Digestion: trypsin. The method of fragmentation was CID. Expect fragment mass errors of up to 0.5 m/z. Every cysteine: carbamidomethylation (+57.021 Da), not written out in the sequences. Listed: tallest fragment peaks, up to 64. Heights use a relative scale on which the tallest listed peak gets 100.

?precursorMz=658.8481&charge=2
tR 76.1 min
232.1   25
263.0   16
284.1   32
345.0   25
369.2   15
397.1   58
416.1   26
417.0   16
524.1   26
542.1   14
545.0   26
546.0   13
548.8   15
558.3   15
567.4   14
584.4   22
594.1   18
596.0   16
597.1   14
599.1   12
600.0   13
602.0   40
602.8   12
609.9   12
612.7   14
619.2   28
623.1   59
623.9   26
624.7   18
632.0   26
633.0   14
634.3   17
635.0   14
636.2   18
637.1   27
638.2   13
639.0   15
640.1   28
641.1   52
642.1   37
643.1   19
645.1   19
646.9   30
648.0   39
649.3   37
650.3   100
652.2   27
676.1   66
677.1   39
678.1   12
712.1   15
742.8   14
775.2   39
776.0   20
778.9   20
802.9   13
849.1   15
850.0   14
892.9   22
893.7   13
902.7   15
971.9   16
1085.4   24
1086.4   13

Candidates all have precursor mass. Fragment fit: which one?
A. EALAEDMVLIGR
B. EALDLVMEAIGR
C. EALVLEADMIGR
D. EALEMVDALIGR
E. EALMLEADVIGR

Result: B, EALDLVMEAIGR. Count the b and y ions that match: 5 for A, 11 for B, 5 for C, 5 for D and 5 for E.

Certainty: 0.99
Matched peaks: y2 = 232.1, y3 = 345.0, y4 = 416.1, b5-18 = 524.1, b5 = 542.1, y5 = 545.0, y11^2+ = 594.1, b6-18 = 623.1, b6-18 isotope = 623.9, b6 = 641.1, y6 = 676.1, y7 = 775.2, y7 isotope = 776.0, b10 = 1085.4, b10 isotope = 1086.4